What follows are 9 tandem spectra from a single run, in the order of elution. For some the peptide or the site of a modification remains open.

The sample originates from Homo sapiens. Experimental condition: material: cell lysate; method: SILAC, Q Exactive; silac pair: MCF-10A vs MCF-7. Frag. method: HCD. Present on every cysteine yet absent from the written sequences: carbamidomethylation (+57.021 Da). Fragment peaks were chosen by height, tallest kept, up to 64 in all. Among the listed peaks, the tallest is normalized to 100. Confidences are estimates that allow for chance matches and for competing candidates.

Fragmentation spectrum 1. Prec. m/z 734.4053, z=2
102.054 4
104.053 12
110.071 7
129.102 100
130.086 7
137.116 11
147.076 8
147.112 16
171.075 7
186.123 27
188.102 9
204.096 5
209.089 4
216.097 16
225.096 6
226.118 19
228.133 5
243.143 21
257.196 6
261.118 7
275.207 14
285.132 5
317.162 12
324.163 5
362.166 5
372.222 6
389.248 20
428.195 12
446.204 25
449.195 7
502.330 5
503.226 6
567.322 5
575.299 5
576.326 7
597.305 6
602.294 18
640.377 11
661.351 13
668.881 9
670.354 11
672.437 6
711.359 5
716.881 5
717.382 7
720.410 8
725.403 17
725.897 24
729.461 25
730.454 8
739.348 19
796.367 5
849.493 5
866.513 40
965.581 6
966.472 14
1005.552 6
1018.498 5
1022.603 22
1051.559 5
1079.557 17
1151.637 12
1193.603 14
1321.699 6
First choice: MGKEGVHGGLINKK
Confidence: 99%
Other possibilities: -
Share of listed intensity explained: 78%
Backbone bonds with an ion: 12 of 13
Species: Homo sapiens
Fragment ions: 102.054 [imm. E], 104.053 [imm. M], 110.071 [imm. H], 129.102 [y1-H2O], 130.086 [y1-NH3], 147.112 [y1], 186.123 [internal-GK], 228.133 [internal-IN], 243.143 [internal-NK], 257.196 [y2-H2O], 275.207 [y2], 317.162 [b3], 372.222 [y3-NH3], 389.248 [y3], 428.195 [b4-H2O], 446.204 [b4], 502.330 [y4], 503.226 [b5], 567.322 [y11-H2O²⁺], 576.326 [y11²⁺], 597.305 [b12²⁺], 602.294 [b6], 640.377 [y12²⁺], 661.351 [b13²⁺], 668.881 [y13²⁺], 672.437 [y6], 711.359 [a7], 725.403 [p-H2O²⁺], 725.897 [p-NH3²⁺], 729.461 [y7], 739.348 [b7], 796.367 [b8], 849.493 [y8-NH3], 866.513 [y8], 965.581 [y9], 966.472 [b10], 1022.603 [y10], 1051.559 [a11], 1079.557 [b11], 1151.637 [y11], 1193.603 [b12], 1321.699 [b13]

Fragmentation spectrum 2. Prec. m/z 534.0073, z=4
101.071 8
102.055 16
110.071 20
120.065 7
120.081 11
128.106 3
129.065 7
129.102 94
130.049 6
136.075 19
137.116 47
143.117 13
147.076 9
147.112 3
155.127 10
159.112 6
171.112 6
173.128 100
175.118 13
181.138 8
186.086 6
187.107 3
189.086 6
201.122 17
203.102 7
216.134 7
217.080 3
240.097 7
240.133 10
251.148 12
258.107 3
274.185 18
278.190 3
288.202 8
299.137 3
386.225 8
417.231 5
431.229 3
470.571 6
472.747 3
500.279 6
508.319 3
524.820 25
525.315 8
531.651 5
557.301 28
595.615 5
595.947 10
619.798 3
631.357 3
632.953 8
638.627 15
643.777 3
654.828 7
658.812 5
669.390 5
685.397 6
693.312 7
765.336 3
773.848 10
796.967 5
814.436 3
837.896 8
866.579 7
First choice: SIEQKSNEEGSEEKGPEVR isolated at M+1
Confidence: 90%
Other possibilities: -
Share of listed intensity explained: 32%
Backbone bonds with an ion: 9 of 18
Species: Homo sapiens
Fragment ions: 101.071 [imm. Q], 102.055 [imm. E], 173.128 [a2], 175.118 [y1], 201.122 [b2], 274.185 [y2], 500.279 [y4], 557.301 [y5], 685.397 [y6], 765.336 [y14-NH3²⁺], 773.848 [y14²⁺], 814.436 [y7], 837.896 [y15²⁺]

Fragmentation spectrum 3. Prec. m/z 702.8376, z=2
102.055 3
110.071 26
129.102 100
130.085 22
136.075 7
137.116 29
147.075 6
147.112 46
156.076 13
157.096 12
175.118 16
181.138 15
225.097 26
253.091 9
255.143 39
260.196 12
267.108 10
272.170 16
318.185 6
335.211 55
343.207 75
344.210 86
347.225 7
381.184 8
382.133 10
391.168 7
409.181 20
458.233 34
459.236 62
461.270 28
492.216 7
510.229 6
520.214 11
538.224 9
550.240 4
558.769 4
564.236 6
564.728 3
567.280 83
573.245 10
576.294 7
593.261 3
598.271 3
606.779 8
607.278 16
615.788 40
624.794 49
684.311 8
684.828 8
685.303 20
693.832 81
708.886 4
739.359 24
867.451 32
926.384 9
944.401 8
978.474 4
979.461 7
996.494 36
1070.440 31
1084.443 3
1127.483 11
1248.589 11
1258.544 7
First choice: GVN(deam)HEKYDNSLK
Confidence: 99%
Other possibilities: -
Share of listed intensity explained: 57%
Backbone bonds with an ion: 10 of 11
Species: Homo sapiens
Fragment ions: 102.055 [imm. E], 110.071 [imm. H], 129.102 [a2], 130.085 [y1-NH3], 136.075 [imm. Y], 147.112 [y1], 157.096 [b2], 225.097 [internal-N(deam)H-CO], 253.091 [internal-N(deam)H], 260.196 [y2], 267.108 [internal-HE], 347.225 [y3], 381.184 [a4], 382.133 [internal-N(deam)HE], 391.168 [b4-H2O], 409.181 [b4], 461.270 [y4], 510.229 [a5], 520.214 [b5-H2O], 538.224 [b5], 558.769 [y9-NH3²⁺], 564.236 [b10-H2O²⁺], 564.728 [b10-NH3²⁺], 567.280 [y9²⁺], 573.245 [b10²⁺], 576.294 [y5], 615.788 [y10-H2O²⁺], 624.794 [y10²⁺], 693.832 [p-H2O²⁺], 739.359 [y6], 867.451 [y7], 944.401 [b8], 978.474 [y8-H2O], 979.461 [y8-NH3], 996.494 [y8], 1248.589 [y10]

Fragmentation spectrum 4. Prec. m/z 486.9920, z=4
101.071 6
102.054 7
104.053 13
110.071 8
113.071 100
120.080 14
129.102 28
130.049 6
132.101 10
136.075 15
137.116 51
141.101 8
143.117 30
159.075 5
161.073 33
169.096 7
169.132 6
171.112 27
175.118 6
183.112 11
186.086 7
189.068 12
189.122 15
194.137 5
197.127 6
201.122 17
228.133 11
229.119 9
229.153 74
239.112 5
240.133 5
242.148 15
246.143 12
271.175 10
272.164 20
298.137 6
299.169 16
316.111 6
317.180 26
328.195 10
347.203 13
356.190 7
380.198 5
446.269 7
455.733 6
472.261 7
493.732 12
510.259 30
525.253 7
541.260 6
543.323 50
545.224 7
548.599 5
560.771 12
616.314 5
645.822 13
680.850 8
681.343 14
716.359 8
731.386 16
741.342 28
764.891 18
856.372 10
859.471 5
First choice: GMLDPAEKDEKGMPVTAR
Confidence: 99%
Other possibilities: -
Share of listed intensity explained: 30%
Backbone bonds with an ion: 12 of 17
Species: Homo sapiens
Fragment ions: 102.054 [imm. E], 104.053 [imm. M], 161.073 [a2], 175.118 [y1], 189.068 [b2], 272.164 [y5²⁺], 298.137 [internal-PAE], 347.203 [y3], 446.269 [y4], 510.259 [y14³⁺], 541.260 [internal-PAEKD], 543.323 [y5], 548.599 [y15³⁺], 616.314 [y11²⁺], 680.850 [y12²⁺], 716.359 [y13²⁺], 731.386 [y7], 741.342 [b14-H2O²⁺], 764.891 [y14²⁺], 859.471 [y8]

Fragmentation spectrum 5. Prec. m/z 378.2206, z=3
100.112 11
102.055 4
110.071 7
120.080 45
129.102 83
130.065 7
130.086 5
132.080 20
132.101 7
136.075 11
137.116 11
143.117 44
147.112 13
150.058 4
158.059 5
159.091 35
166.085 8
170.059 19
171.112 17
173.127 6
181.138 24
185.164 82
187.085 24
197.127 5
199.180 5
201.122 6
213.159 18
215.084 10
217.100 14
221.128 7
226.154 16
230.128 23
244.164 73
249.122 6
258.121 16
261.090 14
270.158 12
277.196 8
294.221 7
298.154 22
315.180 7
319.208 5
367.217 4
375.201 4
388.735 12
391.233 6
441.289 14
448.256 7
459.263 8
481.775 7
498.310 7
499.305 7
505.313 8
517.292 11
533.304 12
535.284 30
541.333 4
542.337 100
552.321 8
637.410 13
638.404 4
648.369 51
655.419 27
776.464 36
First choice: VAWKISGFPK
Confidence: 80%
Other possibilities: VAWKLSGFPK (confidence 20%)
These differ only by I and L, which have the same mass.
Fragment ions for the first candidate: 120.080 [imm. F], 129.102 [y1-H2O], 130.086 [y1-NH3], 143.117 [a2], 147.112 [y1], 159.091 [imm. W], 171.112 [b2], 226.154 [y2-H2O], 244.164 [y2], 388.735 [y7²⁺], 391.233 [y3], 448.256 [y4], 481.775 [y8²⁺], 517.292 [y9²⁺], 535.284 [y5], 648.369 [y6], 776.464 [y7]

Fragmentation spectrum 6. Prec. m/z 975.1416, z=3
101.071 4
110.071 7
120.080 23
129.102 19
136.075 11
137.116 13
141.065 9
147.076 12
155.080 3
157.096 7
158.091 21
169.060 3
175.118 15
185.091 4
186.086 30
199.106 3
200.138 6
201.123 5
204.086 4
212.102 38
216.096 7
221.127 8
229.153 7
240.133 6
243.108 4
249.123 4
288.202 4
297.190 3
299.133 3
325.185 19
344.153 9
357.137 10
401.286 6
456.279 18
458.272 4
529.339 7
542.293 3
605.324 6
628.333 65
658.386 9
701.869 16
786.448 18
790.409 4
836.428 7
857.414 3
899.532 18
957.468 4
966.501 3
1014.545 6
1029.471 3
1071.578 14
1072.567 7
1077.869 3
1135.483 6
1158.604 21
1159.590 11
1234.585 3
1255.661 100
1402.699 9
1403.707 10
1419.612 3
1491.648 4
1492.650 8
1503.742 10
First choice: NAGTNTDGFKEQGVTFPSGDIQEQLIR isolated at M+1
Confidence: 85%
Other possibilities: -
Share of listed intensity explained: 63%
Backbone bonds with an ion: 15 of 26
Species: Homo sapiens
Fragment ions: 101.071 [imm. Q], 120.080 [imm. F], 129.102 [internal-GV-CO], 157.096 [internal-GV], 158.091 [a2], 169.060 [b2-NH3], 175.118 [y1], 185.091 [internal-PS], 186.086 [b2], 201.123 [internal-VT], 216.096 [internal-TN], 221.127 [internal-TF-CO], 243.108 [b3], 249.123 [internal-TF], 288.202 [y2], 344.153 [b4], 357.137 [internal-PSGD], 401.286 [y3], 529.339 [y4], 628.333 [y11²⁺], 658.386 [y5], 701.869 [y12²⁺], 786.448 [y6], 899.532 [y7], 1014.545 [y8], 1071.578 [y9], 1158.604 [y10], 1255.661 [y11]

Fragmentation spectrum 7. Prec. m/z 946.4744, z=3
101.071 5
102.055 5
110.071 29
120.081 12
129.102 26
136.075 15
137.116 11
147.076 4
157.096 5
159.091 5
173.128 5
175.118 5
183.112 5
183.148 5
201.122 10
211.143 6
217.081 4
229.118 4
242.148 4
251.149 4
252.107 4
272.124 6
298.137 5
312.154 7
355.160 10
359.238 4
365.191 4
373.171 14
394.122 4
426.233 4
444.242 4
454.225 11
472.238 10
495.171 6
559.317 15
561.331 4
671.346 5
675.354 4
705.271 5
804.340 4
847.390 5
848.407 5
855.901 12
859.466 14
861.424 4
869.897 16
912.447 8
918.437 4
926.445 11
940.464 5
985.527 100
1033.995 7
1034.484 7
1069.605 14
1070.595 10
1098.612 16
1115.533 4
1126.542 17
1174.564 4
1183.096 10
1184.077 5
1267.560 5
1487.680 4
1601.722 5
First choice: GVDTVLGKSEEWADNHLPLTDAELAR isolated at M+1
Confidence: 90%
Other possibilities: -
Share of listed intensity explained: 68%
Backbone bonds with an ion: 14 of 25
Species: Homo sapiens
Fragment ions: 102.055 [imm. E], 110.071 [imm. H], 129.102 [a2], 157.096 [b2], 159.091 [imm. W], 173.128 [internal-TV-CO], 175.118 [y1], 183.112 [internal-TV-H2O], 183.148 [internal-LP-CO], 201.122 [internal-TV], 211.143 [internal-LP], 217.081 [internal-DT], 251.149 [internal-HL], 252.107 [internal-NH], 272.124 [b3], 355.160 [b4-H2O], 359.238 [y3], 365.191 [internal-NHL], 373.171 [b4], 444.242 [a5], 454.225 [b5-H2O], 472.238 [b5], 559.317 [y5], 675.354 [y12²⁺], 861.424 [y15²⁺], 869.897 [b16²⁺], 926.445 [b17²⁺], 940.464 [p-NH3³⁺], 985.527 [y9], 1033.995 [y18²⁺], 1098.612 [y10], 1126.542 [y20²⁺], 1174.564 [y21-NH3²⁺], 1183.096 [y21²⁺], 1487.680 [b14], 1601.722 [b15]

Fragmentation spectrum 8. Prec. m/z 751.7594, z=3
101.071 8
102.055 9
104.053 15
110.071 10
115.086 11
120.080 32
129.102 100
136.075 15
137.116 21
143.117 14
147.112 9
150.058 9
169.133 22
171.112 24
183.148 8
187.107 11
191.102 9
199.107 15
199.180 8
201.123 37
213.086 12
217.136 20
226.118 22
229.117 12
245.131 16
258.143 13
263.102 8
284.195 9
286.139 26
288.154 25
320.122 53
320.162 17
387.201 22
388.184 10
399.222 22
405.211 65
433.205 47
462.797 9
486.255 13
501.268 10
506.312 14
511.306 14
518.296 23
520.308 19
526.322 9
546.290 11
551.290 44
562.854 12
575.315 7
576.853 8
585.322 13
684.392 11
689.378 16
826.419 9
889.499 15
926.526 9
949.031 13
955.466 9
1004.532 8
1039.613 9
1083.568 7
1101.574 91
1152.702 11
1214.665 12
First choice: DLKEVVNKLIPDSIGKDIEK
Confidence: 99%
Other possibilities: -
Share of listed intensity explained: 41%
Backbone bonds with an ion: 12 of 19
Species: Homo sapiens
Fragment ions: 102.055 [imm. E], 129.102 [y1-H2O], 147.112 [y1], 201.123 [a2], 229.117 [b2], 258.143 [y2-H2O], 486.255 [b4], 511.306 [b9-H2O²⁺], 520.308 [b9²⁺], 551.290 [y10²⁺], 576.853 [b10²⁺], 585.322 [b5], 684.392 [b6], 689.378 [y6], 889.499 [y8], 926.526 [b8], 949.031 [y17²⁺], 1004.532 [y9], 1039.613 [b9], 1083.568 [y10-H2O], 1101.574 [y10], 1152.702 [b10], 1214.665 [y11]

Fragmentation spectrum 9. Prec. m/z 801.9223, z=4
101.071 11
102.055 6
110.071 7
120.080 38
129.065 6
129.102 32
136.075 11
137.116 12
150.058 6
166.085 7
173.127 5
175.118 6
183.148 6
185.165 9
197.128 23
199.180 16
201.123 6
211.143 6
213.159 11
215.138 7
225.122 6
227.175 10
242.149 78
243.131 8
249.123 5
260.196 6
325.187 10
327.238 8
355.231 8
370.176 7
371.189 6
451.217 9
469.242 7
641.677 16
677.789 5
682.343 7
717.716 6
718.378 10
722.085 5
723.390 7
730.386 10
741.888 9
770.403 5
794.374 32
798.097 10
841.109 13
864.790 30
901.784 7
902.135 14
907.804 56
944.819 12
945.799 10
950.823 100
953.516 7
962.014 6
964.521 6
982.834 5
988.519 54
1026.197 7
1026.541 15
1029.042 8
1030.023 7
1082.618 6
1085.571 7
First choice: GALLEEAEQLLDRGIHPIRIADGYEQAAR
Confidence: 90%
Other possibilities: -
Share of listed intensity explained: 63%
Backbone bonds with an ion: 12 of 28
Species: Homo sapiens
Fragment ions: 101.071 [a2], 102.055 [imm. E], 110.071 [imm. H], 129.065 [b2], 136.075 [imm. Y], 175.118 [y1], 183.148 [internal-PI-CO], 199.180 [internal-LL-CO], 211.143 [internal-PI], 215.138 [internal-LE-CO], 225.122 [internal-LE-H2O], 227.175 [internal-LL], 242.149 [b3], 243.131 [internal-LE], 327.238 [a4], 355.231 [b4], 371.189 [internal-EQL], 641.677 [y17³⁺], 717.716 [y19³⁺], 730.386 [y13²⁺], 794.374 [y7], 798.097 [y21³⁺], 841.109 [y22³⁺], 864.790 [y23³⁺], 907.804 [y24³⁺], 950.823 [y25³⁺], 962.014 [y17²⁺], 988.519 [y26³⁺], 1026.197 [y27³⁺], 1026.541 [y27³⁺ iso1]